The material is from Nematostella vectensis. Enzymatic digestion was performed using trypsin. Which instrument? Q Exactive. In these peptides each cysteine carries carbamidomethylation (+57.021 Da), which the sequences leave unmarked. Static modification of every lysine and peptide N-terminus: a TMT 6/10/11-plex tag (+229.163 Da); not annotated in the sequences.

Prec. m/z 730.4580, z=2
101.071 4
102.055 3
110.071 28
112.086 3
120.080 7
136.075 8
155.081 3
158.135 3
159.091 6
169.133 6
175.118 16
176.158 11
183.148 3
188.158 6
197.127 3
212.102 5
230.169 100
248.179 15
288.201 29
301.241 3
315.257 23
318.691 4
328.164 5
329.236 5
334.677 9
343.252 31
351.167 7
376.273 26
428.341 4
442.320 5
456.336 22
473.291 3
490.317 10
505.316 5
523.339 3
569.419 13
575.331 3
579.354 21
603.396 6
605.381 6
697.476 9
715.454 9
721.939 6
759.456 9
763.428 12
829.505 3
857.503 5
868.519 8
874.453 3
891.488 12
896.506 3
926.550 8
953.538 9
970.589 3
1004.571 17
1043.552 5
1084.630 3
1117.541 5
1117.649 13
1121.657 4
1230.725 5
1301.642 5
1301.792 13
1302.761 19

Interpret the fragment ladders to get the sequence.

Precursor at m/z 730.4580 and 2+, hence neutral mass 1458.901 Da.

y ions read from the C-terminal end; the starting point is water plus a proton (19.018):
y1 376.273: +357.255 = K(+229.16)
y2 490.317: +114.044 = N
y3 603.396: +113.079 = L/I
y4 763.428: +160.032 = C(+57.02)
y5 891.488: +128.060 = Q
y6 1004.571: +113.083 = L/I
y7 1117.649: +113.078 = L/I
Between the last y ion and the whole peptide (MH+): 342.26 = L/I with the terminal +229.16

b series, N-terminal end first, starting from the mass of a proton (1.007):
b1 343.252: +342.245 = L/I with the terminal +229.16
b2 456.336: +113.084 = L/I
b3 569.419: +113.083 = L/I
b4 697.476: +128.057 = Q
b5 857.503: +160.027 = C(+57.02)
b6 970.589: +113.086 = L/I
b7 1084.630: +114.041 = N
Step from the final b ion to the whole peptide (MH+ - H2O): 357.27 = K(+229.16)

Record: peptide IILQCLNK, matched; mass 1458.900 Da, calculated. The steps do not tell L from I, so the letters chosen there are not shown by the ladders.

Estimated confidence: 99%
Assigned peaks:
- 101.071: immonium Q
- 230.169: whole tag
- 315.257: a1
- 343.252: b1
- 376.273: y1
- 428.341: a2
- 456.336: b2
- 473.291: y2-17
- 490.317: y2
- 569.419: b3
- 603.396: y3
- 697.476: b4
- 721.939: precursor-17(2+)
- 763.428: y4
- 857.503: b5
- 874.453: y5-17
- 891.488: y5
- 970.589: b6
- 1004.571: y6
- 1084.630: b7
- 1117.649: y7